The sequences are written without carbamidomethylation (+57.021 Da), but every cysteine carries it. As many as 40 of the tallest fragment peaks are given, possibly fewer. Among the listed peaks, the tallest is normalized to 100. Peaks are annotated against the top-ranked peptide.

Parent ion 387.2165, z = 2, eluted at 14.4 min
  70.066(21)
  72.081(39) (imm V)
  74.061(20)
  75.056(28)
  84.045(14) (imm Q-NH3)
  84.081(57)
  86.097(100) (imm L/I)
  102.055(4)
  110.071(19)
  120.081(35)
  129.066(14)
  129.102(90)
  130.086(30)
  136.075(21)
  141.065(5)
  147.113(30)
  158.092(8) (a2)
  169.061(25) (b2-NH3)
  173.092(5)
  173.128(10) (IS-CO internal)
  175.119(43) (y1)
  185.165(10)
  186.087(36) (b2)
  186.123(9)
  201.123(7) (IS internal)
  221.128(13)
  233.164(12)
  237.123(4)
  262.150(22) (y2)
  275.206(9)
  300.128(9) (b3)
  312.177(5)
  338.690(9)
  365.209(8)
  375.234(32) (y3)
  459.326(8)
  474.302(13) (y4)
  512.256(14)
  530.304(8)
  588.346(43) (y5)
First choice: GQNVISR, probability 99%
Precursor error: -0.9 ppm
Share of listed intensity explained: 45%
Organism: Nasonia vitripennis
Neutral mass: 772.418 Da
Order taken from the database: G1-Q2

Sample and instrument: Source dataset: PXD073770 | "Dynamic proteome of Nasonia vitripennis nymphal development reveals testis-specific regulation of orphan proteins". The sample was sourced from Nasonia vitripennis. Digestion protease: trypsin. Spectra from Q Exactive HF.